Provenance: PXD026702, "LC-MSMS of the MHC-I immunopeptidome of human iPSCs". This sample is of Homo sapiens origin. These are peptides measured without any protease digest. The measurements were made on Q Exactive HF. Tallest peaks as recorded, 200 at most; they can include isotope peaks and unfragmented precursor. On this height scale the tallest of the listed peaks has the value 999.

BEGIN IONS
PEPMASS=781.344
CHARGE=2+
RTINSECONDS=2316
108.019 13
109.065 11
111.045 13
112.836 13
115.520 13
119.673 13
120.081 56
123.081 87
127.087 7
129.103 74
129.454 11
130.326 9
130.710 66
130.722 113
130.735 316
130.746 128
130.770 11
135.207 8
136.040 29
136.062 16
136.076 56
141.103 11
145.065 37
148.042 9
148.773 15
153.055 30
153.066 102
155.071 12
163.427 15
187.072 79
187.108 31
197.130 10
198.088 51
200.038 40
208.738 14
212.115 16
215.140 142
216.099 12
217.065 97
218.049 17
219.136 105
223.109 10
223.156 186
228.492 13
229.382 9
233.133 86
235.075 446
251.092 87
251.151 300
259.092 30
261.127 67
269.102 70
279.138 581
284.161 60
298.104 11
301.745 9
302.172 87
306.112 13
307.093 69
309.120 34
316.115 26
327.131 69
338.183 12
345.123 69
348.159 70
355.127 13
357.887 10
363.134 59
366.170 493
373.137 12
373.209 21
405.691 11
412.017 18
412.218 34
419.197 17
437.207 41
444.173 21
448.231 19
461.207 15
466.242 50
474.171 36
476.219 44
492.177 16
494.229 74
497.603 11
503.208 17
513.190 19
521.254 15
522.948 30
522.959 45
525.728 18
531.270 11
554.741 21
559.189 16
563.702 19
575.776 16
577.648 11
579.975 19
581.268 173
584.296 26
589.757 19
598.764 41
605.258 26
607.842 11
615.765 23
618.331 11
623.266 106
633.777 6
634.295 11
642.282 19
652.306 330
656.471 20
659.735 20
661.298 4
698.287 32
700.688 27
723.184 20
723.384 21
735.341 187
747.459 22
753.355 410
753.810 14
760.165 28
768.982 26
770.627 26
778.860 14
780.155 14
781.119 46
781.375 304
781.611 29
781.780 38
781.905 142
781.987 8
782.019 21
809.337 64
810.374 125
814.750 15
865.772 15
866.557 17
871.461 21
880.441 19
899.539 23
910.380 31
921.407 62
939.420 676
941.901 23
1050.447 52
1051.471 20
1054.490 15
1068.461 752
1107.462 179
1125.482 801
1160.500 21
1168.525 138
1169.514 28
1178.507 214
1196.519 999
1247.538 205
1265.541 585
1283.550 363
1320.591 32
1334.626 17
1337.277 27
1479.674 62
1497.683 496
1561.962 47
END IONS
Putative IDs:
1. HISQDATGEEGASM(ox)L: very high
Modifications: oxidation on M14
Formula: C62H100N18O27S
Theoretical neutral mass: 1560.6726 Da
Share of listed intensity explained: 69%
Precursor neutral mass: 1560.673 Da
Residues the ladder does not order: H1-I2, M14-L15
Assignments: internal DA = 187.072, internal SQ-18 = 198.088, y2-64 = 215.140, internal SQ = 216.099, internal SM(ox)-18 = 217.065, a2 = 223.156, internal SM(ox) = 235.075, b2 = 251.151, internal EE = 259.092, y2-18 = 261.127, y2 = 279.138, internal GEE-18 = 298.104, y3-64 = 302.172, internal ASM(ox) = 306.112, internal GEE = 316.115, b3 = 338.183, y3-18 = 348.159, internal GASM(ox) = 363.134, y3 = 366.170, internal GEEG = 373.137, y4-64 = 373.209, b8^2 = 405.691, y4-18 = 419.197, y4 = 437.207, b4-18 = 448.231, b9-18^2 = 461.207, b4 = 466.242, y5-18 = 476.219, y5 = 494.229, b10-18^2 = 525.728, b5 = 581.268, b12-18^2 = 589.757, b12^2 = 598.764, y6-18 = 605.258, y6 = 623.266, b6-18 = 634.295, b13^2 = 642.282, b6 = 652.306, b7-18 = 735.341, b7 = 753.355, y8 = 809.337, b8 = 810.374, y9 = 910.380, b9-18 = 921.407, b9 = 939.420, b10-18 = 1050.447, b10 = 1068.461, b11-18 = 1107.462, b11 = 1125.482, a12 = 1168.525, b12-18 = 1178.507, b12 = 1196.519, y13-64 = 1247.538, b13-18 = 1265.541, b13 = 1283.550